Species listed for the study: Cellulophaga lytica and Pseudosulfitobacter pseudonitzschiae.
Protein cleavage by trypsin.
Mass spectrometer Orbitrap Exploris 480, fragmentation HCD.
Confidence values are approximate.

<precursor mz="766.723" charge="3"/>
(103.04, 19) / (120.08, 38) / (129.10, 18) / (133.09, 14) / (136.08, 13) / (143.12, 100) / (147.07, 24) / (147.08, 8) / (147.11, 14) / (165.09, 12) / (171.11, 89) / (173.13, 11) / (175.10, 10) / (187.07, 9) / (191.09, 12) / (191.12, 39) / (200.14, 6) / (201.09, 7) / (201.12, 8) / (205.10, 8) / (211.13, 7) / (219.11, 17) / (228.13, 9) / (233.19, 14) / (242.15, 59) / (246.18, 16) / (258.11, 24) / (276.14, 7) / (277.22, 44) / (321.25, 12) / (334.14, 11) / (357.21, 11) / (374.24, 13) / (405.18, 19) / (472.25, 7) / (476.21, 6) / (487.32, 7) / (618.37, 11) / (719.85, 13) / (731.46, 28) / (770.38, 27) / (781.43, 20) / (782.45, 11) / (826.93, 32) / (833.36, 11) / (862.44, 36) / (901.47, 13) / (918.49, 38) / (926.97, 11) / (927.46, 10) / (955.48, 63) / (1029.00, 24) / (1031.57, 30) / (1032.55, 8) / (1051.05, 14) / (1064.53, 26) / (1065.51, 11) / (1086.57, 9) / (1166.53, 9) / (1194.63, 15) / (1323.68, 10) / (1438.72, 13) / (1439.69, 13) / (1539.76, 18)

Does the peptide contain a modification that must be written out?
The answer is no.

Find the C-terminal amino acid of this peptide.
Residue: lysine (K).

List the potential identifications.
AVAFGEALTDEYLHYMIQVK (0.99)

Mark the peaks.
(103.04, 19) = none / (120.08, 38) = imm(F) / (129.10, 18) = y_1-H2O / (133.09, 14) = none / (136.08, 13) = imm(Y) / (143.12, 100) = a_2 / (147.07, 24) = none / (147.08, 8) = none / (147.11, 14) = y_1 / (165.09, 12) = none / (171.11, 89) = b_2 / (173.13, 11) = none / (175.10, 10) = none / (187.07, 9) = internal GE / (191.09, 12) = none / (191.12, 39) = internal AF-CO / (200.14, 6) = internal QV-CO / (201.09, 7) = internal EA / (201.12, 8) = none / (205.10, 8) = internal FG / (211.13, 7) = none / (219.11, 17) = internal AF / (228.13, 9) = internal QV / (233.19, 14) = none / (242.15, 59) = b_3 / (246.18, 16) = y_2 / (258.11, 24) = internal GEA / (276.14, 7) = internal AFG / (277.22, 44) = none / (321.25, 12) = none / (334.14, 11) = internal FGE / (357.21, 11) = y_3-NH3 / (374.24, 13) = y_3 / (405.18, 19) = internal AFGE / (472.25, 7) = none / (476.21, 6) = none / (487.32, 7) = y_4 / (618.37, 11) = y_5 / (719.85, 13) = y_11 2+ / (731.46, 28) = none / (770.38, 27) = y_12 2+ / (781.43, 20) = y_6 / (782.45, 11) = none / (826.93, 32) = y_13 2+ / (833.36, 11) = none / (862.44, 36) = y_14 2+ / (901.47, 13) = y_7-NH3 / (918.49, 38) = y_7 / (926.97, 11) = y_15 2+ / (927.46, 10) = none / (955.48, 63) = y_16 2+ / (1029.00, 24) = y_17 2+ / (1031.57, 30) = y_8 / (1032.55, 8) = none / (1051.05, 14) = none / (1064.53, 26) = y_18 2+ / (1065.51, 11) = none / (1086.57, 9) = none / (1166.53, 9) = none / (1194.63, 15) = y_9 / (1323.68, 10) = y_10 / (1438.72, 13) = y_11 / (1439.69, 13) = none / (1539.76, 18) = y_12